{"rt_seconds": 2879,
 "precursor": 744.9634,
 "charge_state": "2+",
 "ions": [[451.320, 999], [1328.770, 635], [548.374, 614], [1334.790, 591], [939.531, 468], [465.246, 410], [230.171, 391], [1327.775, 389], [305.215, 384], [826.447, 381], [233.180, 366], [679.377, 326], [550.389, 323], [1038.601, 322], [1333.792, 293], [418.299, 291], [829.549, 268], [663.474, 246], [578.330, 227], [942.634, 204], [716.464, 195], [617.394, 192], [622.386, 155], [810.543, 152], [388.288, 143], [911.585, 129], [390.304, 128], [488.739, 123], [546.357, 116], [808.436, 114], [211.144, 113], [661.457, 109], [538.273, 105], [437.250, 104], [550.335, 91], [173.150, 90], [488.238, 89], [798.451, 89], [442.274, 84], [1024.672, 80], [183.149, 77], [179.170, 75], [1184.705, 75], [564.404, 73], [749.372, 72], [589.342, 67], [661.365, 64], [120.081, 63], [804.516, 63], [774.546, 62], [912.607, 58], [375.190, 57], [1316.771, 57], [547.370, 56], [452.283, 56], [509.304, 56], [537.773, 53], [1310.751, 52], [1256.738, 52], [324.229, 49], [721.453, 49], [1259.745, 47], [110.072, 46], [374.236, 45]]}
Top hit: [+304.2071]-C[+57.0215]LTFLVK[+304.2071]
Conf.: very strong, 99%
Elemental formula: C57[13C]14H119N11[15N]4O16S; Calculated mass: 1487.9031 Da; Mass error: +6.1 ppm; Matched intensity: 42%; Bond coverage: 6 of 6; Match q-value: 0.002; From protein: Importin-4 (IPO4, Q8TEX9); Protein's organism: Homo sapiens; Observed mass: 1487.912 Da; Peptide ends: one end was not made by the enzyme; Stretches of unproven order: none
Fragment ions:
ion	m/z
Imm-F	120.081
cleaved tag	305.215
a1+	437.250
y1+	451.320
b1+	465.246
a2+	550.335
y2+	550.389
b2+	578.330
b3-H2O+	661.365
y3+	663.474
b3+	679.377
a4+	798.451
b4-H2O+	808.436
y4+	810.543
b4+	826.447
y5+	911.585
b5+	939.531
y6+	1024.672
b6+	1038.601

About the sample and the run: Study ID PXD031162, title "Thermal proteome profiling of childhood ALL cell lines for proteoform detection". The sample was taken from Homo sapiens. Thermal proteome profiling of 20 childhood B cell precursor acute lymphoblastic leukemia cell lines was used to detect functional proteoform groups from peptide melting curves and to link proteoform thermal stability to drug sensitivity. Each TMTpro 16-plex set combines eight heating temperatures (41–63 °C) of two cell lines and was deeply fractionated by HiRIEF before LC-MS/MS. Recorded for this sample: material: cells; health: childhood B cell precursor acute lymphoblastic leukemia; extract: soluble protein after heat treatment; fraction: 56. The peptides come from proteins digested with trypsin. Data were collected with HCD fragmentation on Q Exactive HF.